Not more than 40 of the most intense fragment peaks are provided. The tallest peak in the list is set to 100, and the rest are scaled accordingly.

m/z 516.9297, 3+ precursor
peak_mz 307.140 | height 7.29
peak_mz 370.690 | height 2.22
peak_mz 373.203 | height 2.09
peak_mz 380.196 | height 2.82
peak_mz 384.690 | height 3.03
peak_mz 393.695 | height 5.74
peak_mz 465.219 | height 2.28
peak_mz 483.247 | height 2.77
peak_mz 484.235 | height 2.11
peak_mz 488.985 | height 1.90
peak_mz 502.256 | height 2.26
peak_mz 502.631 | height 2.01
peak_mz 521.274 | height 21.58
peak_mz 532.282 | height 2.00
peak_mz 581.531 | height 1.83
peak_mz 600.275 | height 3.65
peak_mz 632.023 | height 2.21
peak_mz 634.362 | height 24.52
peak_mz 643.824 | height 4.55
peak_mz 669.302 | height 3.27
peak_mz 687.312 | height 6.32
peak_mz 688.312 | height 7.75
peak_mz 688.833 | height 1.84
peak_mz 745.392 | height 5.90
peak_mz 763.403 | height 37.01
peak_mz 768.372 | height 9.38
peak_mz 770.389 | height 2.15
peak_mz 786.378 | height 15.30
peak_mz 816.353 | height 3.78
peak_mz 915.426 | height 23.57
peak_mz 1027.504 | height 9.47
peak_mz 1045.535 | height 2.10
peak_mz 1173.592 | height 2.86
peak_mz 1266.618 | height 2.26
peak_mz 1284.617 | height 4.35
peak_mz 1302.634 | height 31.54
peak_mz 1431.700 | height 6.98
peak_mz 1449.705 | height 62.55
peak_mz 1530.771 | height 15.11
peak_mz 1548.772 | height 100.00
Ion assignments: 307.14 -> y2; 373.20 -> y5-H2O++; 384.69 -> b7-H2O++; 393.70 -> b7++; 521.27 -> y3; 600.28 -> b5; 634.36 -> y4; 669.30 -> b6-H2O; 687.31 -> b6; 745.39 -> y5-H2O; 763.40 -> y5; 768.37 -> b7-H2O; 786.38 -> b7; 915.43 -> b8; 1173.59 -> y9; 1284.62 -> y10-H2O; 1302.63 -> y10; 1431.70 -> y11-H2O; 1449.71 -> y11; 1548.77 -> precursor
Candidate: VFEHSSVELK(hib)C(cam)K (90%)
Modified residues: hydroxyisobutyrylation on K10 and carbamidomethylation on C11; Calculated mass: 1547.7654 Da; Mass error: +1.2 ppm; Cleavages seen: 9 of 11; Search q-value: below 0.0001; Protein match: S-formylglutathione hydrolase (Esd, Q9R0P3); Organism: Mus musculus

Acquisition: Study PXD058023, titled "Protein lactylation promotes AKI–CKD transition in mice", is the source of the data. The sample is from Mus musculus. Conditions of this sample: material: kidney. Digestion of the proteins employed trypsin. The instrument in this experiment was timsTOF Pro. Peaks come from MaxQuant's processed lists, in which most multiply charged fragments are given as 1+.